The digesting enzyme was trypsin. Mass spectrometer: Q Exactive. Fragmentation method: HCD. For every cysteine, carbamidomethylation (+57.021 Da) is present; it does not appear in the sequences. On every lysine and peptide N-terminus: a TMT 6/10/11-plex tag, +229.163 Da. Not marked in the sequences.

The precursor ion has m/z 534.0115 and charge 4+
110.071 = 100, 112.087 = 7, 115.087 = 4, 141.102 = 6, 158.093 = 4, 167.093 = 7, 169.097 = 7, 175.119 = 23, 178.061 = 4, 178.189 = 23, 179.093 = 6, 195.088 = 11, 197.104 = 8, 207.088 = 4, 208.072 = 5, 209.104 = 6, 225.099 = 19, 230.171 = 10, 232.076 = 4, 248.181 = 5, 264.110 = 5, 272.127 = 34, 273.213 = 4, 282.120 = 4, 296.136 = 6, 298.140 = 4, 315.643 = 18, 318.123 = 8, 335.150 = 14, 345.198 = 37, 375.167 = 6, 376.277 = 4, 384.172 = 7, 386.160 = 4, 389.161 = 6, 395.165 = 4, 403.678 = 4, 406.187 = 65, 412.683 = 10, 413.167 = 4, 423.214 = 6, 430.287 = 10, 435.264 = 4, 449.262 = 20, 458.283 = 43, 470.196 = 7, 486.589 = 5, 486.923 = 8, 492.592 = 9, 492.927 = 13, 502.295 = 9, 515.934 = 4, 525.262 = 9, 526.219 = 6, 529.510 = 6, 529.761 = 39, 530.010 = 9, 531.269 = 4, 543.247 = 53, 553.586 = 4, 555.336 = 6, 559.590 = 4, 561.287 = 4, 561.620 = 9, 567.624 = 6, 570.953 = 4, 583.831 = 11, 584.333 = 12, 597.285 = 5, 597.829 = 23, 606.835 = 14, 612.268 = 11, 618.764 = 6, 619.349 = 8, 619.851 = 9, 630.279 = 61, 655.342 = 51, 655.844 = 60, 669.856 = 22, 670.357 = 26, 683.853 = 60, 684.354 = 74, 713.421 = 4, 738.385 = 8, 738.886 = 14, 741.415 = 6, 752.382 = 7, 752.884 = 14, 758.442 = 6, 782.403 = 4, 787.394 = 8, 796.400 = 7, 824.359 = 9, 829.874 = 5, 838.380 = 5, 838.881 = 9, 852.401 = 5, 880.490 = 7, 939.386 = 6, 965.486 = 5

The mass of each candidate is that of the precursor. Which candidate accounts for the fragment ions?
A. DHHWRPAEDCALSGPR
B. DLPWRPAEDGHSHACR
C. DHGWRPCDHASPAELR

B, which is DLPWRPAEDGHSHACR.

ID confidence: very strong
Fragment matches: H immonium 110.071, R-17 immonium 112.087, PA-28 internal 141.102, y1-17 158.093, GH-28 internal 167.093, PA internal 169.097, y1 175.119, GH internal 195.088, HS-28 internal 197.104, HS-18 internal 207.088, HA internal 209.104, HS internal 225.099, whole tag 230.171, AC internal 232.076, GHS-18 internal 264.110, y4^2 272.127, GHS internal 282.120, SHA internal 296.136, PAE internal 298.140, y5^2 315.643, y2-17 318.123, y2 335.150, b1 345.198, y6-18^2 375.167, y6^2 384.172, y3-17 389.161, y7-18^2 403.678, y3 406.187, y7^2 412.683, PAED internal 413.167, a2 430.287, b5^2 449.262, b2 458.283, y8^2 470.196, y4-17 526.219, p-18^4 529.510, p-17^4 529.761, p-17^4+i 530.010, y4 543.247, b3 555.336, b8^2 597.829, y5-18 612.268, y11^2 618.764, y5 630.279, b9^2 655.342, b9^2+i 655.844, b10^2 683.853, b10^2+i 684.354, a4 713.421, b4 741.415, b11^2 752.382, y7 824.359, y14-17^2 829.874, y14^2 838.380, y14^2+i 838.881, b5-17 880.490, y8 939.386